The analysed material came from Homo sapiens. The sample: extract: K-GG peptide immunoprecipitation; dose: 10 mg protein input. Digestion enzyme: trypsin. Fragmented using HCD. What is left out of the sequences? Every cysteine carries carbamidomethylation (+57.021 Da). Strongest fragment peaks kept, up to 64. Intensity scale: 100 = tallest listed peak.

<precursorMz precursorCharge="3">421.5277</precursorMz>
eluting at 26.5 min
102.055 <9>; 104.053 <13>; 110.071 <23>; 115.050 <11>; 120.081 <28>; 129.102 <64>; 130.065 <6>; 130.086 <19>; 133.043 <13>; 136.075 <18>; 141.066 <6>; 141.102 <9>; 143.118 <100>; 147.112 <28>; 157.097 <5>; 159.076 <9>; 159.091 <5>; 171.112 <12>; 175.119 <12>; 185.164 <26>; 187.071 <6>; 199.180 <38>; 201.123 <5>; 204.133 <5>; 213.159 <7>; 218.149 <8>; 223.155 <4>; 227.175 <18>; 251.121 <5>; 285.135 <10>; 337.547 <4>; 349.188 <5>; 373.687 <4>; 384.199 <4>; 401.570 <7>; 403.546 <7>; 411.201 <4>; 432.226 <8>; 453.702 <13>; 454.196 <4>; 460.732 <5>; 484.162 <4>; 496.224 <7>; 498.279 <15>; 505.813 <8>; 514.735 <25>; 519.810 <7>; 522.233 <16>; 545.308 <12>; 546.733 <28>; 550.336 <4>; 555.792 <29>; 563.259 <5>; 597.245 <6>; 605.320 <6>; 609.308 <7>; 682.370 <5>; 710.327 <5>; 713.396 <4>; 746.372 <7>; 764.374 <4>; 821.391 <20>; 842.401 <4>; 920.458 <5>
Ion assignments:
| m/z | ion |
|---|---|
| 147.112 | y(1) |
| 218.149 | y(2) |
| 349.188 | y(3) |
| 496.224 | y(4) |
| 609.308 | y(5) |
| 746.372 | y(6) |
| 373.687 | y(6)²⁺ |
| 453.702 | y(7)²⁺ |
| 546.733 | y(9)²⁺ |
| 171.112 | b(2) |
| 129.102 | y(1)-H2O |
| 130.086 | y(1)-NH3 |
| 201.123 | y(2)-NH3 |
| 432.226 | y(4)-CH4SO |
| 545.308 | y(5)-CH4SO |
| 682.370 | y(6)-CH4SO |
| 842.401 | y(7)-CH4SO |
| 514.735 | y(9)-CH4SO²⁺ |
| 143.118 | a(2) |
| 484.162 | internal GECH |
| 102.055 | Imm-E |
| 104.053 | Imm-M |
| 110.071 | Imm-H |
| 133.043 | Imm-C(cam) |
Proposed peptide: GLGECHLM(+15.99)MAK (0.90); else GLGECHLMM(+15.99)AK (0.10)
PTMs: oxidation on M8
Elemental formula: C51H87N15O16S3
Monoisotopic mass: 1261.5617 Da
Mass error: -0.4 ppm
Matched intensity: 52%
Bond coverage: 8 of 10
Protein: Superkiller complex protein 3 (SKIC3, Q6PGP7)
Position in protein: 671-681
Taxon: Homo sapiens
Precursor neutral mass: 1261.561 Da